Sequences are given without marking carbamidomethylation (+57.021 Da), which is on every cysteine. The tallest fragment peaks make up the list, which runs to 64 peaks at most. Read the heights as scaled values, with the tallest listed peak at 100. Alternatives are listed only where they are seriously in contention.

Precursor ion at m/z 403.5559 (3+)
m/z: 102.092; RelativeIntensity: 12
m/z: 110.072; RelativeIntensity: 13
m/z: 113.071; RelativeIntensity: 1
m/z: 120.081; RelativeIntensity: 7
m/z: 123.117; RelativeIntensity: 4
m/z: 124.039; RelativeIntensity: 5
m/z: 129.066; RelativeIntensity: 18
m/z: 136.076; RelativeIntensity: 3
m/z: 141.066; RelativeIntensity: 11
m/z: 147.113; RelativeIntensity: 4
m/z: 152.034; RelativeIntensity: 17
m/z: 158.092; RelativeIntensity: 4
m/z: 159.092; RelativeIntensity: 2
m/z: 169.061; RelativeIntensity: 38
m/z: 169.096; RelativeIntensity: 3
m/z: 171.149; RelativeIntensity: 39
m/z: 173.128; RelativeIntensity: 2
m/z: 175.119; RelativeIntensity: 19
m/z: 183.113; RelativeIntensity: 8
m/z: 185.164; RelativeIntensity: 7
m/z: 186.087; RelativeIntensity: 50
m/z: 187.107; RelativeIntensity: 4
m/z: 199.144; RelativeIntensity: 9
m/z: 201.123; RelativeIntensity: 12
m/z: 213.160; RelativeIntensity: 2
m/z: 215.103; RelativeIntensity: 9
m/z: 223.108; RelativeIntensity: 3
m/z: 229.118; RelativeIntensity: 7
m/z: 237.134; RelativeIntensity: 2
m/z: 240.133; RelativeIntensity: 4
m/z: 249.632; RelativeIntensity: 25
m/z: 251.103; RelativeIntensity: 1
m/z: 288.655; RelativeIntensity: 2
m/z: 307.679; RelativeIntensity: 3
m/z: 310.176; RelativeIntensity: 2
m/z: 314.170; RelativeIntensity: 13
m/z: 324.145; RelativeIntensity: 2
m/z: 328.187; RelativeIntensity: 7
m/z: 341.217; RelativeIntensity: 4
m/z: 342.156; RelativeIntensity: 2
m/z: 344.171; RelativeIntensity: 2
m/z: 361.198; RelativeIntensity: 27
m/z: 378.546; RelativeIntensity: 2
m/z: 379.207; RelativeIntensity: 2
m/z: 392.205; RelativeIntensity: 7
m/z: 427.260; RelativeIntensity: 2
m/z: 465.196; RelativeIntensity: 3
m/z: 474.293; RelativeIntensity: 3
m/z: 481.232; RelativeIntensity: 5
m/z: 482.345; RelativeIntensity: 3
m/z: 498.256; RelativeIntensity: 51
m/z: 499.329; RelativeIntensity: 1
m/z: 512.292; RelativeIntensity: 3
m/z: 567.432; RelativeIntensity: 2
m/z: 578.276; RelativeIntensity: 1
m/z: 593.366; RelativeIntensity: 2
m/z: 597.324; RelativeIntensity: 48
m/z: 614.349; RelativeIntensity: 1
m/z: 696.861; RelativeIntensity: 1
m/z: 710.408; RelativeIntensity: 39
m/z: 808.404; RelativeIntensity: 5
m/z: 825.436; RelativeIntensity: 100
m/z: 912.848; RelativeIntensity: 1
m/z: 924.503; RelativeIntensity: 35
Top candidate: GQVVDLVHWR - 99%
PTMs: none
Elemental formula: C55H85N17O14
Calculated mass: 1207.6462 Da
Error: -0.3 ppm
Share of listed intensity explained: 79%
Backbone bonds with an ion: 8 of 9
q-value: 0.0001
Organism: Danio rerio
Neutral mass: 1207.646 Da
Order taken from the database: G1-Q2
Labelled peaks: [(825.436, "y6"), (498.256, "y3"), (186.087, "b2"), (597.324, "y4"), (710.408, "y5"), (171.149, "internal VV-CO"), (169.061, "b2-NH3"), (924.503, "y7"), (361.198, "y2"), (249.632, "y3++"), (175.119, "y1"), (110.072, "imm. H"), (314.170, "internal VVD"), (201.123, "internal DL-CO"), (215.103, "internal VD"), (199.144, "internal VV"), (328.187, "internal VDL"), (185.164, "internal LV-CO"), (229.118, "internal DL"), (808.404, "y6-NH3"), (187.107, "internal VD-CO"), (158.092, "a2"), (512.292, "y8++"), (324.145, "internal HW"), (237.134, "internal VH"), (344.171, "y2-NH3"), (213.160, "internal LV"), (159.092, "imm. W")]

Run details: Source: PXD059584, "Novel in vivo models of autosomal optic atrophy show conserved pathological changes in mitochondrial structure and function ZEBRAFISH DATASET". The material is from Danio rerio. Experimental condition: material: larval heads. The digesting enzyme was trypsin. Analysis was carried out on Q Exactive. These are deconvoluted peaks, so an ion of higher charge, the precursor included, can appear at its 1+ m/z.